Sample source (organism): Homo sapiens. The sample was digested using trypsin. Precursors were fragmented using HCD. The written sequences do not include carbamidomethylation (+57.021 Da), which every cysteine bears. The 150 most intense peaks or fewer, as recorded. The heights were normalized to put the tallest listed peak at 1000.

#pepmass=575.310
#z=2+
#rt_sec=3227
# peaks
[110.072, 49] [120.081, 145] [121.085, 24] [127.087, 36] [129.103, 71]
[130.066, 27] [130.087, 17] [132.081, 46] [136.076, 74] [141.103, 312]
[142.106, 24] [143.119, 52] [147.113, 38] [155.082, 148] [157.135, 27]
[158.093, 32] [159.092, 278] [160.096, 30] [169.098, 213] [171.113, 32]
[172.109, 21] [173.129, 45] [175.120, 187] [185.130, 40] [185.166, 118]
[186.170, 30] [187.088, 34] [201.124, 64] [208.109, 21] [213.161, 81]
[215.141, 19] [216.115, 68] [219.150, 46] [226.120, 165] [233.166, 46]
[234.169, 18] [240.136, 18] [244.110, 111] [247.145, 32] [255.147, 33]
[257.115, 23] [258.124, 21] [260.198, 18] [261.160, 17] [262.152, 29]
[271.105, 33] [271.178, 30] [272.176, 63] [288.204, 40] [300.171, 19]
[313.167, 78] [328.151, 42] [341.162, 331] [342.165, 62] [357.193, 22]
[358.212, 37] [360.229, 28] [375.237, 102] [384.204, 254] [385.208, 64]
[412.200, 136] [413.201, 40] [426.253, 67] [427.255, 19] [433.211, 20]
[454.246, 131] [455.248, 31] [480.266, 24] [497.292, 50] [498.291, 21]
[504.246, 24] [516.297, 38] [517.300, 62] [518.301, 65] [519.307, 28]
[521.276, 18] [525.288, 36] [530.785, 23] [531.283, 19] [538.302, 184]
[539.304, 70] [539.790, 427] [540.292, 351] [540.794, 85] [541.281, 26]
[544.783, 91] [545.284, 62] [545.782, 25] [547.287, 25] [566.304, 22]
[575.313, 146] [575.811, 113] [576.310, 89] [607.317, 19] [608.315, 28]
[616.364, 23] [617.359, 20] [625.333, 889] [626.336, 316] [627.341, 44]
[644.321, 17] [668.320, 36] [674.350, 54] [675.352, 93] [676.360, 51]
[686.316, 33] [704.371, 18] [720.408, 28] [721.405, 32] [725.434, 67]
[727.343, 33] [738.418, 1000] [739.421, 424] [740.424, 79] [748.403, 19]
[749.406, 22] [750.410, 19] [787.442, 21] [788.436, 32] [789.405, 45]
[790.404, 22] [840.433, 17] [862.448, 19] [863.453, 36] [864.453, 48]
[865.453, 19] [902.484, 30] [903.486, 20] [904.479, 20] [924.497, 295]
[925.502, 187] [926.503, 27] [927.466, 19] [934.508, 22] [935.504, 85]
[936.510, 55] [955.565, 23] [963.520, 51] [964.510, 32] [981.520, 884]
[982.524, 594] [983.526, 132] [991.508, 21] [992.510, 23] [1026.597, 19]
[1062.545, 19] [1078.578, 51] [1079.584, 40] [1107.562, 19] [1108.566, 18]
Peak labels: 175.120 = y1 +R; 288.204 = y2 +L; 375.237 = y3 +S; 538.302 = y4 +Y; 625.333 = y5 +S; 313.167 = y5²⁺; 738.418 = y6 +L; 924.497 = y7 +W; 981.520 = y8 +G; 1078.578 = y9 +P; 539.790 = y9²⁺; 169.098 = b2 +AP; 226.120 = b3 +G; 412.200 = b4 +W; 525.288 = b5 +L; 158.093 = y1-NH3; 271.178 = y2-NH3; 358.212 = y3-NH3; 521.276 = y4-NH3; 607.317 = y5-H2O; 720.408 = y6-H2O; 530.785 = y9-H2O²⁺; 208.109 = b3-H2O; 141.103 = a2; 384.204 = a4; 497.292 = a5; 566.304 = p-H2O²⁺; 575.313 = p²⁺; 127.087 = internal PG-CO; 155.082 = internal PG; 173.129 = internal LS-CO; 201.124 = internal LS; 216.115 = internal GW-CO; 244.110 = internal GW; 272.176 = internal WL-CO; 300.171 = internal WL; 341.162 = internal PGW; 357.193 = internal GWL; 454.246 = internal PGWL; 541.281 = internal PGWLS; 136.076 = imm. Y; 159.092 = imm. W; 142.106 = a2 13C; 160.096 = imm. W 13C; 342.165 = internal PGW 13C; 385.208 = a4 13C; 413.201 = b4 13C; 455.248 = internal PGWL 13C; 498.291 = a5 13C; 531.283 = y9-H2O²⁺ 13C; 539.304 = y4 13C; 540.292 = y9²⁺ 13C; 540.794 = y9²⁺ 13C2; 575.811 = p²⁺ 13C; 576.310 = p²⁺ 13C2; 626.336 = y5 13C; 627.341 = y5 13C2; 739.421 = y6 13C; 740.424 = y6 13C2; 925.502 = y7 13C; 926.503 = y7 13C2; 982.524 = y8 13C; 983.526 = y8 13C2; 1079.584 = y9 13C
Sequences that fit:
  APGWLSYSLR (confidence 99%)
Calculated monoisotopic mass: 1148.5978 Da | Explained intensity: 76%